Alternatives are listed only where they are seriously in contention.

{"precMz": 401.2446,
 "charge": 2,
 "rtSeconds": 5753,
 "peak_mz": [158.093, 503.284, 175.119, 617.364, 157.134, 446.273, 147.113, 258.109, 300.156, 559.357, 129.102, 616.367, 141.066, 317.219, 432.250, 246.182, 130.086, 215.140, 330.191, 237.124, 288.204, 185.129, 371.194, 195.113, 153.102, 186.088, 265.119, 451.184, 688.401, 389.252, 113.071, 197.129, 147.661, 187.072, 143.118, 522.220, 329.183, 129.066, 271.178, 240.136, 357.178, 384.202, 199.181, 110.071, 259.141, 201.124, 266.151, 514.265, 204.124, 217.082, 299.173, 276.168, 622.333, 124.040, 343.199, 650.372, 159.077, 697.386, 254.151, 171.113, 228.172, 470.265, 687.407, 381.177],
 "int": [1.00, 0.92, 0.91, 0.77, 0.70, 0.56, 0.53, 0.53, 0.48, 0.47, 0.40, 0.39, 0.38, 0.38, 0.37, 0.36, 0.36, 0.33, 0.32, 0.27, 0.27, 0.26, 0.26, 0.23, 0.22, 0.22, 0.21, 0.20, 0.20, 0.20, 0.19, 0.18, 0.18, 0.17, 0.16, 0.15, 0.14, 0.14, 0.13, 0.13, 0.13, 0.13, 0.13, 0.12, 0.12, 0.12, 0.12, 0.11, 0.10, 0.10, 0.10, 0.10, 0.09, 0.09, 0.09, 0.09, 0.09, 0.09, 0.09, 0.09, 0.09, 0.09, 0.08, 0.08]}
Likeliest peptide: LADILTR, 60% / LALDLTR, 40%
More than one sequence is compatible with the scan.
Fragment matches, assuming the first: 158.093 (y1-NH3), 175.119 (y1), 617.364 (y5), 157.134 (a2), 300.156 (b3), 185.129 (b2), 688.401 (y6), 389.252 (y3), 259.141 (y2-NH3), 276.168 (y2)

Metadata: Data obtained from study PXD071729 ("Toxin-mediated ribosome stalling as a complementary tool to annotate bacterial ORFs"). The sample was prepared from Mycobacterium tuberculosis H37Rv. Digestion was done with trypsin. Spectra were acquired on Orbitrap Eclipse.